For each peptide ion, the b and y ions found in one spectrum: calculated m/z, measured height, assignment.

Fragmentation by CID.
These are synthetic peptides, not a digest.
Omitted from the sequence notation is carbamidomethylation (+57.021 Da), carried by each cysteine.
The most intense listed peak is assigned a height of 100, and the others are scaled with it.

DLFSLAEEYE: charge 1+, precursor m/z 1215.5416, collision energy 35
576.303	3	b5
640.246	4	y5
647.340	9	b6
753.330	3	y6
776.383	14	b7
840.362	8	y7
905.425	54	b8
987.431	5	y8
1068.488	100	b9
1100.515	3	y9

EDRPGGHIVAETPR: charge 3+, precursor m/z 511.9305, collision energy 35
175.119	1	y1
272.172	3	y2
336.687	1	y6^2+
373.219	10	y3
375.170	63	b7^2+
393.229	3	y7^2+
401.178	3	b3
431.712	63	b8^2+
461.759	1	y8^2+
481.246	51	b9^2+
490.270	3	y9^2+
498.231	1	b4
502.262	25	y4
516.765	2	b10^2+
555.252	3	b5
567.307	7	y11^2+
573.299	74	y5
581.286	9	b11^2+
612.274	4	b6
631.810	3	b12^2+
672.367	100	y6
749.333	40	b7
785.452	13	y7
862.417	3	b8

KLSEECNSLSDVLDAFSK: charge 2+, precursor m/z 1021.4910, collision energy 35
329.218	3	b3
381.213	21	y3
452.250	86	y4
458.261	8	b4
531.250	3	b9^2+
567.277	54	y5
574.766	3	b10^2+
587.304	14	b5
632.280	6	b11^2+
648.328	4	y12^2+
680.361	56	y6
681.814	22	b12^2+
728.343	3	y13^2+
738.356	2	b13^2+
747.334	15	b6
779.430	100	y7
792.864	5	y14^2+
795.869	8	b14^2+
831.388	10	b15^2+
857.385	5	y15^2+
861.377	15	b7
894.457	32	y8
900.901	6	y16^2+
904.922	4	b16^2+
948.409	34	b8
957.443	32	y17^2+
981.489	93	y9
1061.493	41	b9
1094.573	34	y10
1148.525	20	b10
1181.605	41	y11
1263.552	83	b11
1295.648	30	y12
1362.621	41	b12
1455.678	35	y13
1475.705	37	b13
1584.721	21	y14
1590.732	86	b14
1661.769	26	b15
1713.764	9	y15
1800.796	21	y16
1808.837	19	b16
1895.869	7	b17
1913.880	4	y17

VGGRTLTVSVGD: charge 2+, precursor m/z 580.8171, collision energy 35
191.066	7	y2
290.135	11	y3
343.203	3	b7^2+
370.220	4	b4
377.167	37	y4
392.737	2	b8^2+
436.253	16	b9^2+
471.267	24	b5
476.235	48	y5
485.788	33	b10^2+
502.772	3	y10^2+
514.298	37	b11^2+
531.283	2	y11^2+
584.352	1	b6
685.399	18	b7
784.468	100	b8
871.500	41	b9
970.568	19	b10

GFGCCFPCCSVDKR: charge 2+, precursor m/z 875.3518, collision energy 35
303.214	28	y2
418.241	7	y3
422.149	2	b4
462.705	2	y7^2+
511.231	1	y8^2+
517.309	2	y4
582.180	6	b5
584.766	3	y9^2+
604.341	11	y5
664.781	4	y10^2+
729.248	14	b6
744.796	11	y11^2+
764.372	8	y6
773.307	26	y12^2+
826.301	5	b7
846.841	11	y13^2+
924.403	5	y7
986.332	6	b8
1021.455	100	y8
1146.362	2	b9
1168.524	18	y9
1328.554	7	y10
1332.463	2	b11
1447.490	21	b12
1575.585	4	b13

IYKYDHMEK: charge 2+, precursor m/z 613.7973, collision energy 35
276.155	4	y2
277.155	11	b2
405.250	4	b3
407.196	13	y3
476.223	72	b7^2+
540.745	7	b8^2+
544.255	45	y4
557.255	77	y8^2+
568.313	17	b4
659.282	24	y5
683.340	30	b5
820.399	11	b6
822.345	100	y6
950.440	76	y7
951.439	44	b7
1080.482	20	b8
1113.503	6	y8

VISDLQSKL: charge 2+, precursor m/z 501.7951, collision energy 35
213.160	25	b2
260.197	3	y2
300.192	2	b3
347.229	5	y3
395.719	2	y7^2+
415.219	4	b4
436.248	33	b8^2+
475.287	3	y4
528.303	5	b5
588.372	3	y5
656.361	9	b6
703.398	4	y6
743.393	8	b7
790.430	100	y7
871.488	22	b8
903.515	2	y8

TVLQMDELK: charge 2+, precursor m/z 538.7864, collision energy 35
201.123	27	b2
260.197	4	y2
314.207	7	b3
389.239	2	y3
438.728	43	y7^2+
442.266	4	b4
488.263	2	y8^2+
504.266	8	y4
573.307	3	b5
635.307	20	y5
688.333	2	b6
763.365	28	y6
817.376	3	b7
876.450	100	y7
930.460	3	b8

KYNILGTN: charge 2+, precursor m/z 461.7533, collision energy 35
133.061	9	y1
234.108	8	y2
291.130	49	y3
292.166	11	b2
345.203	2	b6^2+
395.727	19	b7^2+
404.214	85	y4
406.208	14	b3
517.298	18	y5
519.293	78	b4
631.341	8	y6
632.377	100	b5
689.398	12	b6
790.446	57	b7

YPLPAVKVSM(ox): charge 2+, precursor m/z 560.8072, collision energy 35
253.085	2	y2
261.123	21	b2
352.154	1	y3
374.207	48	b3
430.749	26	y8^2+
479.276	9	y9^2+
480.249	5	y4
542.297	2	b5
579.317	3	y5
641.366	2	b6
650.354	6	y6
747.407	100	y7
769.461	3	b7
860.491	13	y8
868.529	2	b8
955.561	2	b9

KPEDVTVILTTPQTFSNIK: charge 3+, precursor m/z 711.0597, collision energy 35
226.155	4	b2
260.197	1	y2
355.198	1	b3
374.240	4	y3
385.208	1	b7^2+
441.750	10	b8^2+
461.272	10	y4
467.753	35	y8^2+
470.225	12	b4
498.292	10	b9^2+
518.277	10	y9^2+
548.816	4	b10^2+
568.801	7	y10^2+
569.293	4	b5
599.340	12	b11^2+
608.340	7	y5
625.343	10	y11^2+
647.866	6	b12^2+
670.341	4	b6
681.885	9	y12^2+
762.419	3	b14^2+
769.409	12	b7
781.943	3	y14^2+
831.477	3	y15^2+
835.954	6	b15^2+
837.446	1	y7
879.470	10	b16^2+
882.493	12	b8
888.991	1	y16^2+
934.499	100	y8
936.491	14	b17^2+
953.512	16	y17^2+
993.033	19	b18^2+
995.577	9	b9
1002.038	6	y18^2+
1035.547	13	y9
1096.625	3	b10
1136.595	13	y10
1197.672	7	b11
1249.679	1	y11

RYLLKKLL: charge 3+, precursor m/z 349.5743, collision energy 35
132.102	20	y1
245.186	4	y2
251.192	5	y4^2+
307.734	16	y5^2+
320.172	27	b2
337.721	11	b5^2+
373.281	16	y3
401.769	70	b6^2+
433.256	77	b3
458.311	100	b7^2+
501.376	45	y4
546.340	21	b4
614.460	7	y5
674.435	23	b5